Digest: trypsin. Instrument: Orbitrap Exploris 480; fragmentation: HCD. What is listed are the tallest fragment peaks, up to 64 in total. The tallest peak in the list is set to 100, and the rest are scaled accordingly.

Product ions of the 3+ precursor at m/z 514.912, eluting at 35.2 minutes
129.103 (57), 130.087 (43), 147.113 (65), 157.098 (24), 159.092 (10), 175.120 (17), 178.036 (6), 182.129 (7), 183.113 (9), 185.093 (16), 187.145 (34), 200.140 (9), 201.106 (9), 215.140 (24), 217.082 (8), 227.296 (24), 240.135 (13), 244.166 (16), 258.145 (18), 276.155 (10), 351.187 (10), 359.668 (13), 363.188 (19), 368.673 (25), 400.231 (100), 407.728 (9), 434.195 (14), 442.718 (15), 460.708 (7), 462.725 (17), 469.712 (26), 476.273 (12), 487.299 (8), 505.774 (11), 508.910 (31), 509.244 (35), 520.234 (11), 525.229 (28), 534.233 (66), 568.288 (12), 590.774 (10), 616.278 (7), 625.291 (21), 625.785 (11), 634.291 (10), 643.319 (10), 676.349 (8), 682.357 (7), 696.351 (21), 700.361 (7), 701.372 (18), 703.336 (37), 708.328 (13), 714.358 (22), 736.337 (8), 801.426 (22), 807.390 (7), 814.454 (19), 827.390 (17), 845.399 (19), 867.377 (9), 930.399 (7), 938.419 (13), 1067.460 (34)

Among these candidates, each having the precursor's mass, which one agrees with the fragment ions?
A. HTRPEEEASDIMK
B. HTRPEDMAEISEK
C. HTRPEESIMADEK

Choose B, HTRPEDMAEISEK. A count of matched b and y ions gives 2 for A, 17 for B and 4 for C.

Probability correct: 99%
Identified fragments:
| m/z | ion |
|---|---|
| 147.113 | y1+ |
| 276.155 | y2+ |
| 363.188 | y3+ |
| 476.273 | y4+ |
| 676.349 | y6+ |
| 807.390 | y7+ |
| 703.336 | y12++ |
| 736.337 | b6+ |
| 368.673 | b6++ |
| 867.377 | b7+ |
| 434.195 | b7++ |
| 938.419 | b8+ |
| 469.712 | b8++ |
| 1067.460 | b9+ |
| 534.233 | b9++ |
| 590.774 | b10++ |
| 634.291 | b11++ |
| 129.103 | y1-H2O+ |
| 130.087 | y1-NH3+ |
| 258.145 | y2-H2O+ |
| 359.668 | b6-H2O++ |
| 460.708 | b8-H2O++ |
| 525.229 | b9-H2O++ |
| 625.291 | b11-H2O++ |
| 508.910 | precursor-H2O+++ |
| 217.082 | int. SE |
| 509.244 | precursor-H2O+++ isotope |